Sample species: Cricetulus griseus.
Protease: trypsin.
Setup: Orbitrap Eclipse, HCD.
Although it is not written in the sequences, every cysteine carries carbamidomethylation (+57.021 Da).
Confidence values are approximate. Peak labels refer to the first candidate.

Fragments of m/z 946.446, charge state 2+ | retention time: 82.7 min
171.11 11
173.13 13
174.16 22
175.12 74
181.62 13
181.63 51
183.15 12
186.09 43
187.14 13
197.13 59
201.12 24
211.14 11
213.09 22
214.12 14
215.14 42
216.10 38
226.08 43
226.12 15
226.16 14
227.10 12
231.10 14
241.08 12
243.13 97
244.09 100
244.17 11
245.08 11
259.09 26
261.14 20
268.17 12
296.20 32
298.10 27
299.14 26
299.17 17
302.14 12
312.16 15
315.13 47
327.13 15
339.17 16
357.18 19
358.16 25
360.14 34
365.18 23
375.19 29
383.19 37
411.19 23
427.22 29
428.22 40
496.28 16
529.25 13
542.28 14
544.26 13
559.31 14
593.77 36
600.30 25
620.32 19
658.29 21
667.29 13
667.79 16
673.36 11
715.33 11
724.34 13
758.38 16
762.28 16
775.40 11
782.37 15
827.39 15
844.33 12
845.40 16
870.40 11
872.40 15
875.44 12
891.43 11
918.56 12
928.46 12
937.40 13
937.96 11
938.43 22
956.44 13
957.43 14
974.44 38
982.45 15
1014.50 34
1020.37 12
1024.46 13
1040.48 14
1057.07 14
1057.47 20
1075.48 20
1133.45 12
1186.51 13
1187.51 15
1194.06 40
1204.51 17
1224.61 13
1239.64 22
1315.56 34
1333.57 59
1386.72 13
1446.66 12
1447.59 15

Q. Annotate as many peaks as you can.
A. 187.14 [a2+]; 197.13 [b2-H2O+]; 215.14 [b2+]; 243.13 [y2-H2O+]; 261.14 [y2+]; 296.20 [b3-H2O+]; 299.17 [internal LAN]; 302.14 [internal AET]; 315.13 [internal ANE]; 357.18 [y3-H2O+]; 358.16 [y3-NH3+]; 360.14 [internal ETE]; 375.19 [y3+]; 428.22 [y4-H2O+]; 542.28 [y5-NH3+]; 559.31 [y5+]; 600.30 [b6+]; 827.39 [b9-H2O+]; 845.40 [b9+]; 956.44 [b10-H2O+]; 957.43 [b10-H2O+ 13C]; 974.44 [b10+]; 1057.47 [b11-H2O+]; 1075.48 [b11+]; 1187.51 [b12-NH3+]; 1315.56 [b13-H2O+]; 1333.57 [b13+]; 1446.66 [b14+]

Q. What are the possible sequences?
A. ITVNGDSSAETEELANEI [very strong, 99%]

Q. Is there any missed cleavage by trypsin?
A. It has none.

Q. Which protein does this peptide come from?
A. N-alpha-acetyltransferase 15, NatA auxiliary subunit isoform X2 (Naa15, A0A8C2MAB8), residues 848 to 865; it is shared, with other genes numbering 3.

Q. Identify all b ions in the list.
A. b2, b6, b9, b10, b11, b13 and b14.